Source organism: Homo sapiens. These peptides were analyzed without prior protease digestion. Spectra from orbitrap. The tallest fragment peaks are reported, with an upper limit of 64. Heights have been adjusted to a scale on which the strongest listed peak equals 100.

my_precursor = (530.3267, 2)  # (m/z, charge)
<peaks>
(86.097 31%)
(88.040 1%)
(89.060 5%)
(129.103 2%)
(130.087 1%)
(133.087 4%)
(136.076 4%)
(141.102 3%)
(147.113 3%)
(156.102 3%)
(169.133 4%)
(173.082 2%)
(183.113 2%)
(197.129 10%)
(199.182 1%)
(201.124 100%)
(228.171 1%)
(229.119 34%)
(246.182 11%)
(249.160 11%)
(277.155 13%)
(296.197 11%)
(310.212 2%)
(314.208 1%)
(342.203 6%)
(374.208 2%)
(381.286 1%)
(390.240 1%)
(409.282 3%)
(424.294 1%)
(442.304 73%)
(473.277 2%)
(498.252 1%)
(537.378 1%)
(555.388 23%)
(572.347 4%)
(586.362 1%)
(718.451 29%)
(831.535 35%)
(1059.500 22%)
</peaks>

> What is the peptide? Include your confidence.
DILYIPVVK
Reliability: very high, 99%

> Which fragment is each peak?
a_2 201.124; y_4 442.304; y_7 831.535; b_2 229.119; immonium L/I 86.097; y_6 718.451; y_5 555.388; LY internal 277.155; PVV internal 296.197; y_2 246.182; LY-CO internal 249.160; PV internal 197.129; b_3 342.203; immonium Y 136.076; PV-CO internal 169.133; IPVV internal 409.282; y_1 147.113; YIPV internal 473.277; YIP internal 374.208; y_1-H2O 129.103; IPV internal 310.212; ILY internal 390.240; a_3 314.208; a_1 88.040; y_1-NH3 130.087; y_2-H2O 228.171; y_4-H2O 424.294